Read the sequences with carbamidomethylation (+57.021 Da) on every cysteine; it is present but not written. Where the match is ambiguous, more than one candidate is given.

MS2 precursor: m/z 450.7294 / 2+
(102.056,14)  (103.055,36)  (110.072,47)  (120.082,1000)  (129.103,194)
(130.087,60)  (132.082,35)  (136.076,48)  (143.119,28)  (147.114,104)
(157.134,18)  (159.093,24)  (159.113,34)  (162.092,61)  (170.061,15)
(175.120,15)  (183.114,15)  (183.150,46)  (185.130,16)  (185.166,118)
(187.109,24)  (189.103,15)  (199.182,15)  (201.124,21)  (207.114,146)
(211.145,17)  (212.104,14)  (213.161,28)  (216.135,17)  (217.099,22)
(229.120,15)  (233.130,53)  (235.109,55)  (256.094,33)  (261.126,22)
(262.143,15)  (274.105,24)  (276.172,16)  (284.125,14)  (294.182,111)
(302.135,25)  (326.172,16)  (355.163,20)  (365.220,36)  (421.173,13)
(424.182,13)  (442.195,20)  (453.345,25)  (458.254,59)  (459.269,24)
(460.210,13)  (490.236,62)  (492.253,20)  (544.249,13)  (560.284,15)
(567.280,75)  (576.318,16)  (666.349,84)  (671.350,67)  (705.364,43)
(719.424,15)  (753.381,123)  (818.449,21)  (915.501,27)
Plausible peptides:
  FSVDSAFK	very high, 99%
Mods: none
Chemical formula: C42H61N9O13
Calculated mass: 899.4389 Da
Mass error: +6.0 ppm
Matched intensity: 64%
Bond coverage: 6 of 7
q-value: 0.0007
Protein match: ATP synthase F(0) complex subunit e, mitochondrial (CAALFM_C400330CA, A0A1D8PL02)
Position in protein: 24-31
Observed mass: 899.444 Da
Residues whose order the peaks leave open: D4-S5
Fragment ions:
ion	m/z
y1	147.114
y2	294.182
y3	365.220
y5	567.280
y6	666.349
y7	753.381
b2	235.109
y1-H2O	129.103
y1-NH3	130.087
y2-H2O	276.172
b2-H2O	217.099
a2	207.114
internal SV-CO	159.113
internal SV	187.109
internal DSA-H2O	256.094
internal DSA	274.105
internal SVD-H2O	284.125
internal SVD	302.135
internal DSAF	421.173
F immonium	120.082

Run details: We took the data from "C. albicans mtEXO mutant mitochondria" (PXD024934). The biological material was derived from Candida albicans. Sample details: material: isolated mitochondria; extract: FASP trypsin digest. Enzyme: trypsin. Note that the data were acquired on LTQ Orbitrap Elite with HCD fragmentation.